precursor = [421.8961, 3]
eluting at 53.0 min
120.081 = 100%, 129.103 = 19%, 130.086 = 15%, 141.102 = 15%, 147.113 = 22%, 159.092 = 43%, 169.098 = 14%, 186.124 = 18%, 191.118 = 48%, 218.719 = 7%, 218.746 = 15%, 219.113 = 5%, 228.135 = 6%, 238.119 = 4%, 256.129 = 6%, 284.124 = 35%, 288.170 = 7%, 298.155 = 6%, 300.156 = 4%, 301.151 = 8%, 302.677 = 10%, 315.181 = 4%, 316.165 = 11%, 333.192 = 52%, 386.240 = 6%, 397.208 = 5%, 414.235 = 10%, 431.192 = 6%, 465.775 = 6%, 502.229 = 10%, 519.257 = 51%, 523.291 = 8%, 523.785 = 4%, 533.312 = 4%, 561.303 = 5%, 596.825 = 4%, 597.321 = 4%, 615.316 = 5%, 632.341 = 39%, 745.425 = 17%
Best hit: AFDK[Carbamidomethyl]IIGEWK (0.75)
Observed mass: 1262.666 Da
Fragment assignments: immonium F 120.081; y1-H2O+ 129.103; y1-NH3+ 130.086; y1+ 147.113; immonium W 159.092; a2+ 191.118; b2+ 219.113; internal-IGE 300.156; internal-DK[Carbamidomethyl] 301.151; y2-H2O+ 315.181; y2-NH3+ 316.165; y2+ 333.192; internal-DK[Carbamidomethyl]I 414.235; y7++ 465.775; b4-NH3+ 502.229; b4+ 519.257; y8++ 523.291; internal-FDK[Carbamidomethyl]I 561.303; y9++ 596.825; b5-NH3+ 615.316; b5+ 632.341; b6+ 745.425

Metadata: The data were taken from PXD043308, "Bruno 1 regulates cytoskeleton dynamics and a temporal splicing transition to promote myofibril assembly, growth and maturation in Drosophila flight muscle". Biological source: Drosophila melanogaster. Sample conditions: material: flight muscle. Cleavage enzyme: trypsin. Mass spectrometer Q Exactive HF, fragmentation HCD.